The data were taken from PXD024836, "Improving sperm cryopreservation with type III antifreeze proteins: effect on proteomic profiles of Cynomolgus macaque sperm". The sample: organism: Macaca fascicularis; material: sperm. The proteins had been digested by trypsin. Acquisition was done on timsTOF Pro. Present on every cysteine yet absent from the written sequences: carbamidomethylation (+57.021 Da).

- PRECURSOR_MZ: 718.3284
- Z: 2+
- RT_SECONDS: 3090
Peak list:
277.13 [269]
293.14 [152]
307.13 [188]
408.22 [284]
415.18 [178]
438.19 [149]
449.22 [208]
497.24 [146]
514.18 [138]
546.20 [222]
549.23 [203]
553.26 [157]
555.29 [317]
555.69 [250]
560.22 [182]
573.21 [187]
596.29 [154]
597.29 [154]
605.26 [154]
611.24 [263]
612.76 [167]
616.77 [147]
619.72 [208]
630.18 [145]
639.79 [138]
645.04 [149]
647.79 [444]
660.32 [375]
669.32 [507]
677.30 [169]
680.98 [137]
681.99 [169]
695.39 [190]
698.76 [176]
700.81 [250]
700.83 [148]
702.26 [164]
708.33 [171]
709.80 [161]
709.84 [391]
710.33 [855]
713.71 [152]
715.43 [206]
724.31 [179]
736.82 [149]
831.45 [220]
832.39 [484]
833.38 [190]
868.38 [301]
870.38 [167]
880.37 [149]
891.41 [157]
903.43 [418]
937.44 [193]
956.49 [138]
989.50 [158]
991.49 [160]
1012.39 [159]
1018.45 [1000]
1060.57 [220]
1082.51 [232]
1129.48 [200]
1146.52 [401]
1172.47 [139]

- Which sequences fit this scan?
  AAFQDAYNFFNK, probability 99%

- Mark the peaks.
  m/z 408.22: y3
m/z 555.29: y4
m/z 669.32: y5
m/z 832.39: y6
m/z 903.43: y7
m/z 1018.45: y8
m/z 1129.48: y9-NH3
m/z 1146.52: y9

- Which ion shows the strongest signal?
  At m/z 1018.45: y8, corresponding to the last 8 residues (DAYNFFNK), charge 1+.

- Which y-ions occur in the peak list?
  y3, y4, y5, y6, y7, y8 and y9.